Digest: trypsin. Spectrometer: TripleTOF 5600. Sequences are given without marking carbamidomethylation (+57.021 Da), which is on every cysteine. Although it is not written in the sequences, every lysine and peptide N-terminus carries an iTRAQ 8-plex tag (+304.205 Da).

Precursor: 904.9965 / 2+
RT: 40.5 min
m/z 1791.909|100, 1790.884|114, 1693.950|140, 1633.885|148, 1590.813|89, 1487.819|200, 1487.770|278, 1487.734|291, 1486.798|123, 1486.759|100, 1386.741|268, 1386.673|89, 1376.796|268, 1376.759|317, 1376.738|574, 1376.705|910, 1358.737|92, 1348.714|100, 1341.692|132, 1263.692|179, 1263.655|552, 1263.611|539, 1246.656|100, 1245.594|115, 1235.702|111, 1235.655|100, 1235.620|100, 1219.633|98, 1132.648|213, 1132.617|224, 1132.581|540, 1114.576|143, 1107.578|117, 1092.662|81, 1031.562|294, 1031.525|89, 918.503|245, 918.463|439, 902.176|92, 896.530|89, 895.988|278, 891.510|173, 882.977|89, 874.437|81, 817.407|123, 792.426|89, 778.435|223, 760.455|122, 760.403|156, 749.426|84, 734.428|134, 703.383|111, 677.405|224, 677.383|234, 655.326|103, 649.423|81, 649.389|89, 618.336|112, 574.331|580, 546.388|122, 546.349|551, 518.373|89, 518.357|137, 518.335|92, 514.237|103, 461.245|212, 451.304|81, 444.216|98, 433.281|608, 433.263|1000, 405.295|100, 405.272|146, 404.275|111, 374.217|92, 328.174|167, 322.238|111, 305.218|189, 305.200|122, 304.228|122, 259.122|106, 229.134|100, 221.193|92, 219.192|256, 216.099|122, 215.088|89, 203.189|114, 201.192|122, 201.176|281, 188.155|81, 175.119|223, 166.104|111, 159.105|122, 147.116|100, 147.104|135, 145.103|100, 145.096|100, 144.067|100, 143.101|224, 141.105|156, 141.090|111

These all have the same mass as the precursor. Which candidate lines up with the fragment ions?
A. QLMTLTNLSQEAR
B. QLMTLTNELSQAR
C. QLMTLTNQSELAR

QLMTLTNELSQAR (B).

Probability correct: 0.99
Interpreted peaks:
175.119: y1
374.217: y3
461.245: y4
574.331: y5
703.383: y6
817.407: y7
918.463: y8
1031.562: y9
1132.581: y10
1263.655: y11
1376.705: y12
433.263: b1
546.349: b2
677.405: b3
778.435: b4
891.510: b5
1235.655: b8
229.134: y2-NH3
444.216: y4-NH3
1114.576: y10-H2O
405.272: a1
518.357: a2
649.389: a3
895.988: precursor-H2O++